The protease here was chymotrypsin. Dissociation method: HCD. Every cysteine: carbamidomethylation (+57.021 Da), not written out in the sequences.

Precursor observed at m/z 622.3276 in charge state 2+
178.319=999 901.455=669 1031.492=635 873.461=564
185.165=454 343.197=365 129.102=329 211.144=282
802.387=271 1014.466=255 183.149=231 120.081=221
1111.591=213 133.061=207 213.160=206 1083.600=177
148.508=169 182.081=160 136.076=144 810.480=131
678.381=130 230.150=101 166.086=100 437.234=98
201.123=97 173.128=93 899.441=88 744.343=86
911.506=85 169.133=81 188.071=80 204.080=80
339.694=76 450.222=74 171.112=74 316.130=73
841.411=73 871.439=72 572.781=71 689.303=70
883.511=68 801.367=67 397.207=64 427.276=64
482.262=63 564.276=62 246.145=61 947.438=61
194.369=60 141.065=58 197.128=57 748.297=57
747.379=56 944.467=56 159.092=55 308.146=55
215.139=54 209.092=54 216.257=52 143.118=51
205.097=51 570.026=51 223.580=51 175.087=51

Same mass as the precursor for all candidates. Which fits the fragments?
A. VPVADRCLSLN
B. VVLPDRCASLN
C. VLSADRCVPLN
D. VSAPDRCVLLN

Option C. b and y ions matched: 5 for A, 3 for B, 9 for C and 3 for D.

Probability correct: 99%
What each peak is:
- 133.06: y1
- 246.15: y2
- 343.20: y3
- 944.47: y8
- 1031.49: y9
- 213.16: b2
- 802.39: b7
- 901.46: b8
- 1111.59: b10
- 1014.47: y9-NH3
- 564.28: y10-NH3++
- 185.17: a2
- 873.46: a8
- 1083.60: a10